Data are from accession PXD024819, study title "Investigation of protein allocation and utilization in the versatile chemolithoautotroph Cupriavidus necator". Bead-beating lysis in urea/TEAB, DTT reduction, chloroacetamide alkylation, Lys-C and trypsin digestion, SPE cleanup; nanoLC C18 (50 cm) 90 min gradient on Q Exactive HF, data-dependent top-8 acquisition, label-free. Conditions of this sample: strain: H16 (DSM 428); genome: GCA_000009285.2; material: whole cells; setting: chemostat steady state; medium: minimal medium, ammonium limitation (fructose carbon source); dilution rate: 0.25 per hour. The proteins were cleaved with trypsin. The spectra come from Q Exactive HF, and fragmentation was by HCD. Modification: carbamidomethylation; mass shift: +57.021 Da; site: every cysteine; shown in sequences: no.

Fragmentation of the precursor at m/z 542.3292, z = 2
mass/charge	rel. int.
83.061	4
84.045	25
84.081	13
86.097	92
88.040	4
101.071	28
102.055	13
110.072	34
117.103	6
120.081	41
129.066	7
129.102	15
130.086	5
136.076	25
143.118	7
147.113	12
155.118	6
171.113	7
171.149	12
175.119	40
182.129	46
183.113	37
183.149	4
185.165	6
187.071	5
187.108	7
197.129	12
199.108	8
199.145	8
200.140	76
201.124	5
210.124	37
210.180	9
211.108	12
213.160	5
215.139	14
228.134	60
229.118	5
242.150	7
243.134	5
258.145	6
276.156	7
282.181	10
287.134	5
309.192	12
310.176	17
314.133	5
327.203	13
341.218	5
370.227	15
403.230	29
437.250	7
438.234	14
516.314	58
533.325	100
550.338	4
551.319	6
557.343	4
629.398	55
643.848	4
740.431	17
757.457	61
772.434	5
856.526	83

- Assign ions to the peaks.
  y1 at 175.12 | y3 at 403.23 | y4 at 516.31 | y5 at 629.40 | y6 at 757.46 | y7 at 856.53 | b2 at 228.13 | b3 at 327.20 | y2-NH3 at 287.13 | y6-NH3 at 740.43 | y6-H2O++ at 370.23 | b2-H2O at 210.12 | b2-NH3 at 211.11 | b3-H2O at 309.19 | b3-NH3 at 310.18 | b4-H2O at 437.25 | b4-NH3 at 438.23 | b5-H2O at 550.34 | b5-NH3 at 551.32 | a1 at 101.07 | a2 at 200.14 | precursor-H2O++ at 533.33 | int VV-CO at 171.15 | int LV-CO at 185.17 | int VV at 199.15 | int VE-CO at 201.12 | int LV at 213.16 | int VE at 229.12 | int QL at 242.15 | int VQL at 341.22 | immonium E-H2O at 84.05 | immonium L/I at 86.10 | immonium E at 102.06

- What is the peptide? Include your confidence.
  {"QVVQLLVER": "very high, 99%"}

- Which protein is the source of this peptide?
  RNA polymerase sigma factor RpoD (rpoD1, Q0KB63), residues 328 to 336.

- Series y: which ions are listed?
  y1, y3, y4, y5, y6 and y7.

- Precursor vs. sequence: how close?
  Computed m/z 542.3297, giving -0.9 ppm error.

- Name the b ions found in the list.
  b2 and b3.